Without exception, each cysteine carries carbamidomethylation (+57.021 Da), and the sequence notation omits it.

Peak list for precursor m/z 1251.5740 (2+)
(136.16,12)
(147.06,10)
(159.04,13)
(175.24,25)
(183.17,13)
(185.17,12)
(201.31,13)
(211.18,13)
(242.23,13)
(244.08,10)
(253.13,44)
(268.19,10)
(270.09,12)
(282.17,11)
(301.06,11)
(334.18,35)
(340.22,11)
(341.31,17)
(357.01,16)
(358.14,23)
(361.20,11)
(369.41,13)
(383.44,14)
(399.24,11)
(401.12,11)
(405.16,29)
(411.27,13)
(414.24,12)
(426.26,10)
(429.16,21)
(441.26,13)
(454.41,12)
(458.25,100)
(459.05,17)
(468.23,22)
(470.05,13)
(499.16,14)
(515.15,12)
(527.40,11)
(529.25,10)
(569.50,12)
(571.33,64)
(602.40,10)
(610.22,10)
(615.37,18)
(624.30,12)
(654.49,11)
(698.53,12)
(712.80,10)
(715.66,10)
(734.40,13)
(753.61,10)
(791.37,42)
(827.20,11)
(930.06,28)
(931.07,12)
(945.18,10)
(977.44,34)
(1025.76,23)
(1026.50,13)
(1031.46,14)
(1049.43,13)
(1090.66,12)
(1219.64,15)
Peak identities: 175.24 is y_1 +R, 361.20 is y_3 +GE, 458.25 is y_4 +P, 571.33 is y_5 +L, 734.40 is y_6 +Y, 791.37 is y_7 +G, 977.44 is y_8 +W, 1090.66 is y_9 +I, 1219.64 is y_10 +E, 334.18 is b_2 +WM(ox), 405.16 is b_3 +A, 615.37 is b_5 +PI, 441.26 is y_4-NH3, 136.16 is imm Y, 459.05 is y_4 isotope
What it could be:
1. WM(ox)APIM(ox)SFTADEIWGYLPGER (99%)
Modified residues: oxidation on M2 and oxidation on M6; Molecular formula: C115H164N26O33S2; Calculated monoisotopic mass: 2501.1396 Da; Precursor mass error: -2.4 ppm; Explained intensity: 40%; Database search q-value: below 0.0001

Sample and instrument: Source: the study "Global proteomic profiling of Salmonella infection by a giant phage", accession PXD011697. This sample is of Salmonella phage SPN3US origin. The enzyme used for digestion was trypsin. The mass spectrometer used for acquisition was Orbitrap Fusion Lumos. MS2 resolution: low (0.5 m/z tolerance).